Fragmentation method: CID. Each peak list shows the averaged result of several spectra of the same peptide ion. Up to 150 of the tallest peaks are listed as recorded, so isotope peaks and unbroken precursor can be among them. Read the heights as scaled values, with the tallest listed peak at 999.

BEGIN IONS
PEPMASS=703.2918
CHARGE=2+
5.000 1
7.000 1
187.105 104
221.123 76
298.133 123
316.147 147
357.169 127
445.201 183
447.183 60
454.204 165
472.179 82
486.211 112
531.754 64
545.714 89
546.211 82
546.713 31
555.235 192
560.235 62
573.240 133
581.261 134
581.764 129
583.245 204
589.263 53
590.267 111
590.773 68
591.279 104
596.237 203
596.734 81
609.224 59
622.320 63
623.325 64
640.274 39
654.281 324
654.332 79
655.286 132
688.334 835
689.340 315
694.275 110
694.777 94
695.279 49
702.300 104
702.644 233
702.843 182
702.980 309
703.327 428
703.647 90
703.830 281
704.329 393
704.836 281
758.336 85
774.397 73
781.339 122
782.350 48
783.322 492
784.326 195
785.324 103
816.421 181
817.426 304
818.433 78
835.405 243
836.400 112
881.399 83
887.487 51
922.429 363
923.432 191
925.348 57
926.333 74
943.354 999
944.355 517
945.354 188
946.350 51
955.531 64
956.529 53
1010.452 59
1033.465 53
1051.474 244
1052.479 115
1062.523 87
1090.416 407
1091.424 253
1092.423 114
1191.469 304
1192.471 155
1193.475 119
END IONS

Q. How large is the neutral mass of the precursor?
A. Evaluating 2 × (m/z − 1.00728) gives 1404.569 Da.

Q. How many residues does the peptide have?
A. The peptide has 11 residues.

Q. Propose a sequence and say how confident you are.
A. DVTFC(cam)EAEC(cam)FK
Estimated confidence: 99%

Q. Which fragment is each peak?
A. [(187.105, "a2+"), (298.133, "b3-H2O+"), (316.147, "b3+"), (445.201, "b4-H2O+"), (454.204, "y3+"), (472.179, "y7++"), (545.714, "y8++"), (546.211, "y8++ isotope"), (546.713, "y8++ 2nd isotope"), (583.245, "y4+"), (596.237, "y9++"), (596.734, "y9++ isotope"), (654.281, "y5+"), (655.286, "y5+ isotope"), (694.275, "precursor-H2O++"), (694.777, "precursor-H2O++ isotope"), (695.279, "precursor-H2O++ 2nd isotope"), (783.322, "y6+"), (784.326, "y6+ isotope"), (785.324, "y6+ 2nd isotope"), (925.348, "y7-H2O+"), (926.333, "y7-NH3+"), (943.354, "y7+"), (944.355, "y7+ isotope"), (945.354, "y7+ 2nd isotope"), (946.350, "y7+ 3rd isotope"), (1090.416, "y8+"), (1091.424, "y8+ isotope"), (1092.423, "y8+ 2nd isotope"), (1191.469, "y9+"), (1192.471, "y9+ isotope"), (1193.475, "y9+ 2nd isotope")]